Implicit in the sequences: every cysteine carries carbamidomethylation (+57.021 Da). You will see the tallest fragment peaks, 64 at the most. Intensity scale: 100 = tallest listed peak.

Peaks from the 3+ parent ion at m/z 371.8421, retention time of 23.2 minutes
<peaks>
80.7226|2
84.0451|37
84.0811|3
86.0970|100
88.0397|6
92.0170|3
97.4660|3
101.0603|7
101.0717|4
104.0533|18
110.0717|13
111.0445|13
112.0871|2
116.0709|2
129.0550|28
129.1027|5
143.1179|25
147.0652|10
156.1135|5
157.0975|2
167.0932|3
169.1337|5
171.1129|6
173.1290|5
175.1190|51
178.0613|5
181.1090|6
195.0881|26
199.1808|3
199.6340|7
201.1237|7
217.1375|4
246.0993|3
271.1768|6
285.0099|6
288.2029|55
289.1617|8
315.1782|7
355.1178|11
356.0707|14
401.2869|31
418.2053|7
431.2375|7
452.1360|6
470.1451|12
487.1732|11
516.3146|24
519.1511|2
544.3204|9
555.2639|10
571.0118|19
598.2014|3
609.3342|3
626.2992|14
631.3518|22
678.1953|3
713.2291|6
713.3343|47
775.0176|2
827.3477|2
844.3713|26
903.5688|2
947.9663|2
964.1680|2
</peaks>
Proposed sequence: GHCDQDLIR
Probability correct: 99%
Mods: only the fixed ones
Molecular formula: C44H72N16O16S
Theoretical neutral mass: 1112.5033 Da
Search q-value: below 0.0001
Order not shown by the fragments: G1-H2
Labelled peaks: 86.0970 Imm-L/I | 288.2029 y(2) | 175.1190 y(1) | 84.0451 Imm-Q-NH3 | 401.2869 y(3) | 195.0881 b(2) | 516.3146 y(4) | 110.0717 Imm-H | 470.1451 b(4) | 355.1178 b(3) | 713.2291 b(6) | 452.1360 b(4)-H2O | 88.0397 Imm-D | 271.1768 y(2)-NH3 | 178.0613 b(3)^2+ | 101.0717 Imm-Q | 598.2014 b(5) | 167.0932 a(2) | 112.0871 Imm-R-NH3 | 519.1511 internal CDQD

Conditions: Source species: Schistosoma mansoni. Cleavage enzyme: trypsin.